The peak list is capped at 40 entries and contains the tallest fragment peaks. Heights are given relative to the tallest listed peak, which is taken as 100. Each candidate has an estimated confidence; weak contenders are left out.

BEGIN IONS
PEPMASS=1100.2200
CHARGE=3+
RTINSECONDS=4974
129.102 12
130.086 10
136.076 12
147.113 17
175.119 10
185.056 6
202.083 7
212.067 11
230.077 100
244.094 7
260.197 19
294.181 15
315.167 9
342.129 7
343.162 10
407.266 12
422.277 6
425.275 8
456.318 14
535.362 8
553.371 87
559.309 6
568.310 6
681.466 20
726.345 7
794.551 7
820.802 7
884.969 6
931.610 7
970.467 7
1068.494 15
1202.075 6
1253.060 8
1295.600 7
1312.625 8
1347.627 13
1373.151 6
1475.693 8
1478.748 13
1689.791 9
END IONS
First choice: DNIPEDLRDPFYVDQYEQEHIKPPVIK selected as M+1
Certainty: moderate
Alternative assignments: DNIPEDLRDPFYVDQ(+0.98)YEQEHIKPPVIK [very low]; DNIPEDLRDPFYVDQYEQ(+0.98)EHIKPPVIK [very low]
Protein's organism: Homo sapiens | Observed mass: 3297.638 Da (M+1 peak)
Fragment ions (best match):
m/z 129.102: y1-H2O
m/z 130.086: y1-NH3
m/z 136.076: Imm-Y
m/z 147.113: y1
m/z 202.083: a2
m/z 212.067: b2-H2O
m/z 230.077: b2
m/z 244.094: int DQ
m/z 260.197: y2
m/z 294.181: int PPV
m/z 315.167: a3
m/z 342.129: int PED
m/z 343.162: b3
m/z 407.266: int PPVI
m/z 422.277: int KPPV
m/z 456.318: y4
m/z 553.371: y5
m/z 681.466: y6
m/z 726.345: int PEDLRD
m/z 794.551: y7
m/z 931.610: y8
m/z 1068.494: b9
m/z 1295.600: b11-NH3
m/z 1312.625: b11
m/z 1373.151: b22(2+)
m/z 1475.693: b12
m/z 1689.791: b14

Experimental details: The sample was taken from Homo sapiens. Proteolysis: trypsin. Peptides were fragmented with HCD.